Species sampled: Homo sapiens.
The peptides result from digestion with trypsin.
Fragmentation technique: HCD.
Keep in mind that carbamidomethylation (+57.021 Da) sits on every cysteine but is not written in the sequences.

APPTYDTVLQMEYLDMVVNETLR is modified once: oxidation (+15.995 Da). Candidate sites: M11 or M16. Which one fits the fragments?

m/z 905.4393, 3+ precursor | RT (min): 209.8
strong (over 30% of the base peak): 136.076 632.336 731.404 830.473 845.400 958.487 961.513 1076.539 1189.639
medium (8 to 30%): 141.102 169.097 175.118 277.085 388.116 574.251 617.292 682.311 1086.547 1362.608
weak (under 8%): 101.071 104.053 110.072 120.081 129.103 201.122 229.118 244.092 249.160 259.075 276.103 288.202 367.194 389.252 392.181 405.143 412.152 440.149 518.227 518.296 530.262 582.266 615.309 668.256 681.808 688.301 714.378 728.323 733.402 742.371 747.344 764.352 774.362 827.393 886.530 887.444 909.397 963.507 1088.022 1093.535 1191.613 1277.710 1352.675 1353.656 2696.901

M11, not M16, is consistent with y8 at 961.513, y9 at 1076.539 and y10 at 1189.639. The modification is placed on M11, which gives APPTYDTVLQM[Oxidation]EYLDMVVNETLR.

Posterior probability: 99%
Peak assignments: 731.40 -> y6; 1076.54 -> y9; 136.08 -> imm Y; 830.47 -> y7; 632.34 -> y5; 845.40 -> b8; 961.51 -> y8; 1189.64 -> y10; 958.49 -> b9; 1086.55 -> b10; 1362.61 -> b12; 277.09 -> int(M[Oxidation]E); 141.10 -> a2; 175.12 -> y1; 574.25 -> int(PPTYD); 169.10 -> b2; 288.20 -> y2; 827.39 -> b8-18; 1352.68 -> y11; 518.23 -> int(LQM[Oxidation]E); 101.07 -> imm Q; 389.25 -> y3; 229.12 -> int(LD); 530.26 -> b5; 615.31 -> y5-17; 201.12 -> int(TV); 714.38 -> y6-17; 405.14 -> int(QM[Oxidation]E); 392.18 -> int(YLD); 276.10 -> int(QM[Oxidation]); 244.09 -> int(NE); 518.30 -> y4; 104.05 -> imm M; 440.15 -> int(M[Oxidation]EY); 259.08 -> int(M[Oxidation]E-18); 367.19 -> b4; 728.32 -> b7-18